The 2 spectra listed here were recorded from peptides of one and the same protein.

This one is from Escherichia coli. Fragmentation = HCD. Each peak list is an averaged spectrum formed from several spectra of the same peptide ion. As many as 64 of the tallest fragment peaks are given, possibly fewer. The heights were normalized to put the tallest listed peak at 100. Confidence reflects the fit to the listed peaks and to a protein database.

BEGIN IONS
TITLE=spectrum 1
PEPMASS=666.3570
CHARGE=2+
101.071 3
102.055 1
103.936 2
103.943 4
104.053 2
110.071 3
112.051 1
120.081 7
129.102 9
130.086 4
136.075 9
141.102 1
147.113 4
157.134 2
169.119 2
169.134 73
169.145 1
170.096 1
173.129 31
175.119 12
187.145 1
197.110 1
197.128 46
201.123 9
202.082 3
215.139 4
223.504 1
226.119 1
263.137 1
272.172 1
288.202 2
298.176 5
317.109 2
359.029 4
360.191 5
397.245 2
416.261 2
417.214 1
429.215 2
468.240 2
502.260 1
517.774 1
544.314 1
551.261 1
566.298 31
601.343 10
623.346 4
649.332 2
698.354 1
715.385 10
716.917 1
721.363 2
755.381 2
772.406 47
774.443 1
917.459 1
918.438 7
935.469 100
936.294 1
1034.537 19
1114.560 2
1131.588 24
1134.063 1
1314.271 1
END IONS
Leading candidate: SLPVYGNGQQIR (firm)
Explained peaks: 935.469: y8, 169.134: int(PV-CO), 772.406: y7, 197.128: int(PV), 566.298: y10²⁺, 173.129: a2, 1131.588: y10, 1034.537: y9, 175.119: y1, 715.385: y6, 601.343: y5, 201.123: b2, 136.075: Y immonium, 918.438: y8-NH3, 360.191: int(PVY), 298.176: b3, 101.071: Q immonium, 416.261: y3, 288.202: y2, 755.381: y7-NH3, 468.240: y8²⁺, 397.245: b4, 1114.560: y10-NH3, 263.137: int(VY), 698.354: y6-NH3, 417.214: int(PVYG), 517.774: y9²⁺

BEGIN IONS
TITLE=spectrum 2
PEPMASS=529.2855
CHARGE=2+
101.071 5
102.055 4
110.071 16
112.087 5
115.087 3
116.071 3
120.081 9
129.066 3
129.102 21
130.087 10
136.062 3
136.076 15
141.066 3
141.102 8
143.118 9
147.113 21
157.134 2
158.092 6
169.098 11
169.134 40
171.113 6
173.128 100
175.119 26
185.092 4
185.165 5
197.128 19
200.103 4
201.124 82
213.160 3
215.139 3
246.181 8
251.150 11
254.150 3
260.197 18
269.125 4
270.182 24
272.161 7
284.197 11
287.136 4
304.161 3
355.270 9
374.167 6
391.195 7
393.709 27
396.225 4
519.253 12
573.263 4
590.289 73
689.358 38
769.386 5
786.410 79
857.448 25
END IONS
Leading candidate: SLAPVAQSER (firm)
Explained peaks: 173.128: a2, 201.124: b2, 786.410: y7, 590.289: y5, 169.134: int(PV-CO), 689.358: y6, 393.709: y7²⁺, 175.119: y1, 857.448: y8, 197.128: int(PV), 519.253: y4, 169.098: int(AP), 143.118: int(VA-CO), 141.102: int(AP-CO), 272.161: b3, 391.195: y3, 171.113: int(VA), 158.092: y1-NH3, 374.167: y3-NH3, 769.386: y7-NH3, 112.087: R-NH3 immonium, 101.071: Q immonium, 102.055: E immonium, 573.263: y5-NH3, 200.103: int(AQ), 396.225: int(PVAQ), 287.136: y2-NH3, 304.161: y2, 254.150: b3-H2O

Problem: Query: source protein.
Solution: dTDP-glucose 4,6-dehydratase 2 (rffG, P27830).

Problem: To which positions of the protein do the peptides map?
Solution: SLAPVAQSER (43-52), SLPVYGNGQQIR (213-224).

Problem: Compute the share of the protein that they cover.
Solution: Of the 355 residues in the protein, the peptides cover 22, or 6%.